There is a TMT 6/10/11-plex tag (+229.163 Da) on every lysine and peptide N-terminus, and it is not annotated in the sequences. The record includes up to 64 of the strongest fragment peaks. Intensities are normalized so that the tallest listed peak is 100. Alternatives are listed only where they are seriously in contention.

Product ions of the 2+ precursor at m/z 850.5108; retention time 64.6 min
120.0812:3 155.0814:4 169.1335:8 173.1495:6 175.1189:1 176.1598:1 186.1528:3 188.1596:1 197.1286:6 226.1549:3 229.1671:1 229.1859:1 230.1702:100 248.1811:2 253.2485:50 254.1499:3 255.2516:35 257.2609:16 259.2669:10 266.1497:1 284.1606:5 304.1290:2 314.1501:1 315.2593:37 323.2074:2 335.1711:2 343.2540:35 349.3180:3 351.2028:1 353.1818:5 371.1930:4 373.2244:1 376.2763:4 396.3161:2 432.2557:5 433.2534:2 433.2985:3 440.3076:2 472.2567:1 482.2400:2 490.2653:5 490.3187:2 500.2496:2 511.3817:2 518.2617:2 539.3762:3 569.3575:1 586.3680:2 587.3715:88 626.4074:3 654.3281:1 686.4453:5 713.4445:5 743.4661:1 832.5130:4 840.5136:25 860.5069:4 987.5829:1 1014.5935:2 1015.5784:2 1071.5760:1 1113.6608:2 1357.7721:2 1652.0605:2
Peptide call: IPVSSFPGVPGGK
Est. probability: 99%
Modifications: only the fixed ones | Chemical formula: C74[13C]8H132N16[15N]2O20 | Calculated monoisotopic mass: 1699.0074 Da | Precursor mass error: -0.2 ppm | Bond coverage: 12 of 12 | Source protein: SNF1- protein kinase regulatory subunit gamma-1-like (KIW84_023623, A0A9D5BC72)
Labelled peaks: 120.0812 imm. F, 155.0814 int(PG), 169.1335 int(PV-CO), 197.1286 int(PV), 230.1702 tag ion, 254.1499 int(PGV), 266.1497 int(PVS-H2O), 284.1606 int(PVS), 315.2593 a1, 343.2540 b1, 351.2028 int(PGVP), 371.1930 int(PVSS), 376.2763 y1, 433.2985 y2, 440.3076 b2, 490.3187 y3, 511.3817 a3, 518.2617 int(PVSSF), 539.3762 b3, 569.3575 y4-H2O, 587.3715 y4, 626.4074 b4, 686.4453 y5, 713.4445 b5, 743.4661 y6, 832.5130 a6, 840.5136 y7, 860.5069 b6, 987.5829 y8, 1014.5935 b8, 1113.6608 b9, 1357.7721 y12

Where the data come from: Derived from Lathyrus oleraceus subsp. oleraceus. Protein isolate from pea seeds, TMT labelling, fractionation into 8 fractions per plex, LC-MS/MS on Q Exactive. Recorded for this sample: material: seed protein isolate. Digested with trypsin. Instrument for these spectra: Q Exactive.